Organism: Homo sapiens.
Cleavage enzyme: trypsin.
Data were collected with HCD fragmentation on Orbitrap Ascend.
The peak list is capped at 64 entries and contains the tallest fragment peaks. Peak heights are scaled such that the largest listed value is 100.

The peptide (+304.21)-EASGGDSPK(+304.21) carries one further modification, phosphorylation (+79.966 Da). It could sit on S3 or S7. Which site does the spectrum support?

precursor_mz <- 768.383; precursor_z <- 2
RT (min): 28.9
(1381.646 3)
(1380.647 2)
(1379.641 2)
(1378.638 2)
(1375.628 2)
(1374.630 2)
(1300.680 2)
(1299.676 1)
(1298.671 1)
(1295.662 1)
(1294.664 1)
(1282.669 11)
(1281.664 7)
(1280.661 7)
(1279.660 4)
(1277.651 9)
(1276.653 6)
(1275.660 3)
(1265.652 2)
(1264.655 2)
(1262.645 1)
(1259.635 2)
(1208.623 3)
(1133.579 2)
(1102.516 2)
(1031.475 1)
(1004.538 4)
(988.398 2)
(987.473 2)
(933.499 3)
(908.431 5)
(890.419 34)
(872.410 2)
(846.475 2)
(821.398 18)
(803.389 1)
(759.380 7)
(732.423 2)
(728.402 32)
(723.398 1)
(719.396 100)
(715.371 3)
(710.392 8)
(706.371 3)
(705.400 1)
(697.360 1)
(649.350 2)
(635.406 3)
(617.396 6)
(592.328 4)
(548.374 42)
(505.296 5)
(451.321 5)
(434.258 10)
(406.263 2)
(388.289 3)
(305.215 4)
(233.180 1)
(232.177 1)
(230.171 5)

Site: S7. Peptide: (+304.21)-EASGGDS(+79.97)PK(+304.21). Ion evidence (b3 at 592.328, b5 at 706.371 and b6 at 821.398) fits S7, not S3.

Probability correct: 0.99
Assignments: 451.321 is y1, 548.374 is y2, 715.371 is y3, 1031.475 is y7, 1102.516 is y8, 434.258 is b1, 505.296 is b2, 592.328 is b3, 649.350 is b4, 706.371 is b5, 821.398 is b6, 988.398 is b7, 617.396 is y3-H3PO4, 697.360 is y3-H2O, 732.423 is y4-H3PO4, 933.499 is y7-H3PO4, 1004.538 is y8-H3PO4, 803.389 is b6-H2O, 890.419 is b7-H3PO4, 987.473 is b8-H3PO4, 406.263 is a1, 719.396 is parent-H3PO4++, 759.380 is parent-H2O++, 305.215 is cleaved tag